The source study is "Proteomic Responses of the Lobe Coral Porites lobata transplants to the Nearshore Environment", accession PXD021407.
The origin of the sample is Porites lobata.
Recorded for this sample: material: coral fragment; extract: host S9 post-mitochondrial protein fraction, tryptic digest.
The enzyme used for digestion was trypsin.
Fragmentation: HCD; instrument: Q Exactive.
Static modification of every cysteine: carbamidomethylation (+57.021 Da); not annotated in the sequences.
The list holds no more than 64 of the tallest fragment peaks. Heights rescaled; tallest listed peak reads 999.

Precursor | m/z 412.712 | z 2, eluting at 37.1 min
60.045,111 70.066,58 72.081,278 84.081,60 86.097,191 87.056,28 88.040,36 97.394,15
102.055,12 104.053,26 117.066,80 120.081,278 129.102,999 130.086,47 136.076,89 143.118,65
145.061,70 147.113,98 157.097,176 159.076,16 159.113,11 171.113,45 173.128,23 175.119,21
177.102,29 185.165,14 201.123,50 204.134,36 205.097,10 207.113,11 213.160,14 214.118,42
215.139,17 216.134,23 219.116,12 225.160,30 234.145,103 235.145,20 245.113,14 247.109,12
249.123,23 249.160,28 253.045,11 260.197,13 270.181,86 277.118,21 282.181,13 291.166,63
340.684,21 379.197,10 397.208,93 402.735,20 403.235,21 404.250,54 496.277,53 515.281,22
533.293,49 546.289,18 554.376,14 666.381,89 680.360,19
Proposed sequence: SGFELSGK
Confidence: confident, 99%
Alternatives: none close
Molecular formula: C36H57N9O13
Calculated monoisotopic mass: 823.4076 Da
Bonds covered: 6 of 7
Order not shown by the fragments: S1-G2
Ions assigned: a1 at 60.045, Imm-K-NH3 at 84.081, Imm-L/I at 86.097, Imm-E at 102.055, a2 at 117.066, Imm-F at 120.081, y1-H2O at 129.102, y1-NH3 at 130.086, b2 at 145.061, y1 at 147.113, y2 at 204.134, y3 at 291.166, y6 2+ at 340.684, y4 at 404.250, y5-H2O at 515.281, y5 at 533.293, y6 at 680.360
Looks chimeric with: GVGLVYSK, charge 2, m/z 411.74; its peaks: b2 at 157.097, b3 at 214.118, y2 at 234.145, y3 at 397.208, y4 at 496.277, y6 at 666.381